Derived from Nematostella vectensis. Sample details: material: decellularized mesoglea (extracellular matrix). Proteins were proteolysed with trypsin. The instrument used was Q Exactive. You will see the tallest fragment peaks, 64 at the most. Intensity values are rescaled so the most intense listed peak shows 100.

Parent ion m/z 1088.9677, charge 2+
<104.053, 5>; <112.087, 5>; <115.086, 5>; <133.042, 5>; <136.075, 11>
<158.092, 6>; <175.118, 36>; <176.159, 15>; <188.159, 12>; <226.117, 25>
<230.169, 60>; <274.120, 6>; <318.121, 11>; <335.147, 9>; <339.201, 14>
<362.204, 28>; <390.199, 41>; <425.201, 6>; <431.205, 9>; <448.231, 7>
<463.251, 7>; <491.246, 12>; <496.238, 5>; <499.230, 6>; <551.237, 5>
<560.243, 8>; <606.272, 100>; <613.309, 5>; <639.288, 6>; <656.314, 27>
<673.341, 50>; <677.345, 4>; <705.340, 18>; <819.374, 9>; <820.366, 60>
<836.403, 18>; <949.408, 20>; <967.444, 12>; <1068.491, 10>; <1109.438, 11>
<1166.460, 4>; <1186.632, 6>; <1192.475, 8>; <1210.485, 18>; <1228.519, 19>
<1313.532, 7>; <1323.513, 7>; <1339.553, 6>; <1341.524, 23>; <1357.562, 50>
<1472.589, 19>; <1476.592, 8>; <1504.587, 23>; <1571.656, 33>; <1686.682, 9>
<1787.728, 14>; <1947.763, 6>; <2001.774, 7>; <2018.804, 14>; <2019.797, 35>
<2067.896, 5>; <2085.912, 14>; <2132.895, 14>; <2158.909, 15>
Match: (tmt)-C(cam)TDVDEC(cam)TMYPQLC(cam)R (confident)
Mods: a TMT 6/10/11-plex tag on the N-terminus, carbamidomethylation on C1, carbamidomethylation on C7 and carbamidomethylation on C14
Chemical formula: C85[13C]4H142N23[15N]O31S4
Theoretical neutral mass: 2175.9260 Da
Precursor error: -2.4 ppm
Share of listed intensity explained: 82%
Protein match: Uncharacterized protein (NEMVEDRAFT_v1g224395, A7TA59)
Observed mass: 2175.921 Da
Peak assignments: Imm-M 104.05, Imm-R-NH3 112.09, Imm-C(cam) 133.04, Imm-Y 136.08, y1-NH3 158.09, y1 175.12, internal PQ 226.12, whole tag 230.17, internal LC(cam) 274.12, y2-NH3 318.12, y2 335.15, internal PQL 339.20, a1 362.20, b1 390.20, y3-NH3 431.21, y3 448.23, a2 463.25, b2 491.25, internal PQLC(cam) 499.23, b3 606.27, y5-NH3 656.31, y5 673.34, a4 677.35, b4 705.34, y6-NH3 819.37, b5 820.37, y6 836.40, b6 949.41, y7 967.44, y8 1068.49, b7 1109.44, b8-H2O 1192.48, b8 1210.49, y9 1228.52, a9 1313.53, b9-H2O 1323.51, y10-H2O 1339.55, b9 1341.52, y10 1357.56, y11 1472.59, a10 1476.59, b10 1504.59, y12 1571.66, y13 1686.68, y14 1787.73